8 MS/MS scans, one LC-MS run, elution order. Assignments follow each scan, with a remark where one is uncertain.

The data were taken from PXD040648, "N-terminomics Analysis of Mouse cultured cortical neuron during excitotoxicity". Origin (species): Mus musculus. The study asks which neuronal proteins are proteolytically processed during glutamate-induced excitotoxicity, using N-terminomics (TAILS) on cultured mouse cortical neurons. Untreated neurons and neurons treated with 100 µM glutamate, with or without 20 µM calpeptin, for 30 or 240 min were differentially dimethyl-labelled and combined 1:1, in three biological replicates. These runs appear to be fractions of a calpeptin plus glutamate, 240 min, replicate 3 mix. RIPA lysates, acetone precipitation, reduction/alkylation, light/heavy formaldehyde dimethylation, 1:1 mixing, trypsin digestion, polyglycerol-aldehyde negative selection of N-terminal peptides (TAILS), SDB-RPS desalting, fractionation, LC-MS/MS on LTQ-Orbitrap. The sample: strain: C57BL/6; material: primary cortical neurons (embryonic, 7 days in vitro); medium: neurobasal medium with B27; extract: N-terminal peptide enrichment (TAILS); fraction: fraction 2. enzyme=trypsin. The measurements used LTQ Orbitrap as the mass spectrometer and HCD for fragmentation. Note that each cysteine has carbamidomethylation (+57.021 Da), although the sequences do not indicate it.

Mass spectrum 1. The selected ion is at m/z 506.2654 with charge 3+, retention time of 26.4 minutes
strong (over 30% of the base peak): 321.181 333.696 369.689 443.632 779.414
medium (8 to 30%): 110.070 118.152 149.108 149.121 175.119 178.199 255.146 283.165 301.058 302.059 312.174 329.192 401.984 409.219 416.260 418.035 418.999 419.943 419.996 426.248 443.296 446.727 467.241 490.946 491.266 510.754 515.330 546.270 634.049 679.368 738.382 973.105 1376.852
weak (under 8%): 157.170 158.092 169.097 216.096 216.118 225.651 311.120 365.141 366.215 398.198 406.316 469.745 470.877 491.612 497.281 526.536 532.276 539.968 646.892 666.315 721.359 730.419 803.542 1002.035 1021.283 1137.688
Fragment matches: -
Match: no peptide assigned

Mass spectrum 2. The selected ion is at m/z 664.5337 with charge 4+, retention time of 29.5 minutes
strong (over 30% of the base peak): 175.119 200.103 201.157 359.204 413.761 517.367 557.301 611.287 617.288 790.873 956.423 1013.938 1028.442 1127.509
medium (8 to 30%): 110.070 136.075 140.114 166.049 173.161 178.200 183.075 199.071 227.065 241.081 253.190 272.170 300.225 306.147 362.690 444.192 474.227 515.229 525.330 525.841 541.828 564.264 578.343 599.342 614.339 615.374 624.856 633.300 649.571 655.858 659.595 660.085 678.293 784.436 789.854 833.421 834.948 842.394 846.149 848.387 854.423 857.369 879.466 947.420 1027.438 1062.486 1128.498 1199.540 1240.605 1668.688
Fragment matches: imm. H = 110.070, y1 = 175.119, b2-NH3 = 183.075, b2 = 200.103, y2 = 272.170, y5++ = 306.147, y3 = 359.204, y6++ = 362.690, y4 = 474.227, y5 = 611.287, y15++ = 790.873, y16++ = 848.387, y18-H2O++ = 947.420, y18++ = 956.423, y19++ = 1013.938
Match: AQEDGQDSEDGPRGGSSEELHDSPR
Probability correct: 0.90
Share of listed intensity explained: 39%
Residues whose order the peaks leave open: A1-Q2, E3-Q6, S8-E9, G11-E19

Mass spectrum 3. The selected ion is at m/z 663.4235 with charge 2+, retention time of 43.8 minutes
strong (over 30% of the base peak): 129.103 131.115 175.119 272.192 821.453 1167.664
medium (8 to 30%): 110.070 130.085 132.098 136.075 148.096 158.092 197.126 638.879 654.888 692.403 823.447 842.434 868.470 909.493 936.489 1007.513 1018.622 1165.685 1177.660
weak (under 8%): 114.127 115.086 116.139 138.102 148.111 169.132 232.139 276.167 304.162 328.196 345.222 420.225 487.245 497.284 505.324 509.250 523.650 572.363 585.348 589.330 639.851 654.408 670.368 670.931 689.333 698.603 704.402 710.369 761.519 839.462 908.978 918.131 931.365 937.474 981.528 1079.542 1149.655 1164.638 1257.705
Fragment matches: -
Match: no confident match

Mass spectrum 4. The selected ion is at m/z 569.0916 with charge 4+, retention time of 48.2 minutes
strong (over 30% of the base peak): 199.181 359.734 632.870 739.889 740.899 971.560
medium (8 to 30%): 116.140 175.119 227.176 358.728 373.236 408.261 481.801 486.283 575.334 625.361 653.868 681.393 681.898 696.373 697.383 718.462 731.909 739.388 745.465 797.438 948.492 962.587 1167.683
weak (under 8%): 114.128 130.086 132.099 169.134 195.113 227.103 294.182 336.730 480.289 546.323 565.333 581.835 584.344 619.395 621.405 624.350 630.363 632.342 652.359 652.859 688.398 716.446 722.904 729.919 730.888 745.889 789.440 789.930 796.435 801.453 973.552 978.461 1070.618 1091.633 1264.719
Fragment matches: -
Match: none found

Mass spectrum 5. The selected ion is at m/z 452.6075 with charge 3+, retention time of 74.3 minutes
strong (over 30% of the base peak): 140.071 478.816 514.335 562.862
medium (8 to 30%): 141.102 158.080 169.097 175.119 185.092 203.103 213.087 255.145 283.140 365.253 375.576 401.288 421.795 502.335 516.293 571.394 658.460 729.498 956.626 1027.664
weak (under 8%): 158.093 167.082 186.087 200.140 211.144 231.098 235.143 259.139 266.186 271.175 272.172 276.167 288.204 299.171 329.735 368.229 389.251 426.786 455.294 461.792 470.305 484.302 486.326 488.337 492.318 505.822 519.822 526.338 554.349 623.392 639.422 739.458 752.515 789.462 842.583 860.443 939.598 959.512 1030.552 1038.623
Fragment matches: -
Match: none found

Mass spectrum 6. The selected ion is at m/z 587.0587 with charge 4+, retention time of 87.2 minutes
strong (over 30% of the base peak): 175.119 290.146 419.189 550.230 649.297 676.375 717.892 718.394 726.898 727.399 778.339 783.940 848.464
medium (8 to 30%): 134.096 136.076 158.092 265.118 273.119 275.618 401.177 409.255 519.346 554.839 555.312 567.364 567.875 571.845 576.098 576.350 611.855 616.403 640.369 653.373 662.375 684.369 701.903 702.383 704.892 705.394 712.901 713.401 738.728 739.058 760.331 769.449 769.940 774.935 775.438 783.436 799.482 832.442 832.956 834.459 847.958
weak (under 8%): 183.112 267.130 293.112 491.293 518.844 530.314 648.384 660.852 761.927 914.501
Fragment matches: -
Match: no confident match

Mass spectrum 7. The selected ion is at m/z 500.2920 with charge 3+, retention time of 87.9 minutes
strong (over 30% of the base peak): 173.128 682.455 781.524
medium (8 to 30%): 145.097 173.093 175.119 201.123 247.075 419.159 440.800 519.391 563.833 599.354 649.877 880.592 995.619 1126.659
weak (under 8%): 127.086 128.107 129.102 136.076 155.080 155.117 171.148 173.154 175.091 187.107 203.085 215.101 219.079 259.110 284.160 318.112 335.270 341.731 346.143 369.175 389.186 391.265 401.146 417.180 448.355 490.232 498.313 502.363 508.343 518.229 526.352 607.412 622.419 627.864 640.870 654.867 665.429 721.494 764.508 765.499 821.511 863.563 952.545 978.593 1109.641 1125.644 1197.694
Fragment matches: imm. Y = 136.076, internal TA-CO = 145.097, internal TA-H2O = 155.080, internal TA = 173.093, a2 = 173.128, y1 = 175.119, b2 = 201.123, b3-H2O = 284.160, y9++ = 563.833, y10++ = 599.354, y11-H2O++ = 640.870, y11++ = 649.877, y9-NH3 = 1109.641, y9 = 1126.659, y10 = 1197.694
Match: VTTALSSFLKYLR
Probability correct: 0.40
Lower-ranked matches: none of these (0.60)

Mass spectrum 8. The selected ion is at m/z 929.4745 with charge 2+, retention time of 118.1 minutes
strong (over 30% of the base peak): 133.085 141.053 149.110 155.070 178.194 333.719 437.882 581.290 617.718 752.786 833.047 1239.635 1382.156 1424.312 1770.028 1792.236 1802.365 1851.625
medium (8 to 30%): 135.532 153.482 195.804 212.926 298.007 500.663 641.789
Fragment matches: -
Match: no peptide assigned